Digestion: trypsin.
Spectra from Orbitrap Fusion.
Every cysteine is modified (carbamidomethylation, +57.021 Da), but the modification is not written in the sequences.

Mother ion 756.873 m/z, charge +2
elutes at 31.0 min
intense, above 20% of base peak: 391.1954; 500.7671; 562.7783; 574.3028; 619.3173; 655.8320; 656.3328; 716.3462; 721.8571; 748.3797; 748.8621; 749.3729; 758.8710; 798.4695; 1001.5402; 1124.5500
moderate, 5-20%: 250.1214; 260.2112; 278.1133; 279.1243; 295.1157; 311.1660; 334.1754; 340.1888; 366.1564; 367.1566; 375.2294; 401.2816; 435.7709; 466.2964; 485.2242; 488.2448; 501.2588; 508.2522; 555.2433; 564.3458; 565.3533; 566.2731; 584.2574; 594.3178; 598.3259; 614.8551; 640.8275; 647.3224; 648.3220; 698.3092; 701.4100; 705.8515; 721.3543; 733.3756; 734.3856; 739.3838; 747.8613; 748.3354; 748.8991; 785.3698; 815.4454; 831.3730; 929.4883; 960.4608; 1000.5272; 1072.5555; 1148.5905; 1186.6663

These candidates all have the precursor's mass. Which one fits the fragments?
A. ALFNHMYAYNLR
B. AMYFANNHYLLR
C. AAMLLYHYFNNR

Which one? B, AMYFANNHYLLR. Tally of matched b and y ions: 1 for A, 11 for B and 1 for C.

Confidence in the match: 99%
Ion assignments: y3 = 401.2816, y8++ = 500.7671, y4 = 564.3458, y9++ = 574.3028, b5 = 584.2574, y10-NH3++ = 647.3224, y10++ = 655.8320, y10++ isotope = 656.3328, y5 = 701.4100, y11++ = 721.3543, y11++ isotope = 721.8571, p-H2O++ = 747.8613, y6 = 815.4454, y7 = 929.4883, y8 = 1000.5272
Probable co-eluting peptide: NYLPELHAIECR, 2+, precursor 757.87. Ions: b2 = 278.1133, b3 = 391.1954, b4 = 488.2448, y6 = 785.3698, y9 = 1124.5500